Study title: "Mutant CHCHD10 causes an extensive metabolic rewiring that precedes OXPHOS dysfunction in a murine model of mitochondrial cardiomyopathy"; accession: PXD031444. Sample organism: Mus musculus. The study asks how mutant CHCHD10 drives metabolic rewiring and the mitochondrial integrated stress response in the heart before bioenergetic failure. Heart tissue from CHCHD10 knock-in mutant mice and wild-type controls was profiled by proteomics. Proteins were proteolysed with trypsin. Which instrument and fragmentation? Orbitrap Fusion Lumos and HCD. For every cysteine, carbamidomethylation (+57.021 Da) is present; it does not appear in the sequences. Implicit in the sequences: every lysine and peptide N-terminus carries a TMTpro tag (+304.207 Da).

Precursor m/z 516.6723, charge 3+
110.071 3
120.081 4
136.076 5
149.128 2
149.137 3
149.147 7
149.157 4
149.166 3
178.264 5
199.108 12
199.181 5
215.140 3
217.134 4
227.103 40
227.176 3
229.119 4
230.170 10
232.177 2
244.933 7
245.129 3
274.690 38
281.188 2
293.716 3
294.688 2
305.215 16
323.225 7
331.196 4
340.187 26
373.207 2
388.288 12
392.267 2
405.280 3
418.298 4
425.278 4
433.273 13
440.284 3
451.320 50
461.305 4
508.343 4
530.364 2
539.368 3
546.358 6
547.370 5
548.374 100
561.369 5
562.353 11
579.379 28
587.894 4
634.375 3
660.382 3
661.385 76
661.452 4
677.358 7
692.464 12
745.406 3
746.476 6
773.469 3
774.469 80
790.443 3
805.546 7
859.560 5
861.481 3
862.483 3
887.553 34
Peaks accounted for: y1 (451.32), y2 (548.37), y2++ (274.69), y3 (661.45), b1 (433.27), b2 (546.36), b3 (661.39), b4 (774.47), b5 (887.55), y2-H2O (530.36), a1 (405.28), a4 (746.48), a5 (859.56), internal LL-CO (199.18), internal LL (227.18), internal LD (229.12), cleaved tag (305.22)
Top hit: QLDLLLPK
Certainty: 99%
Elemental formula: C60[13C]14H128N12[15N]4O18
Error: +0.5 ppm
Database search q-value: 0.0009
From protein: Prostacyclin synthase (Ptgis, O35074)
Residues: 210-217
Order taken from the database: none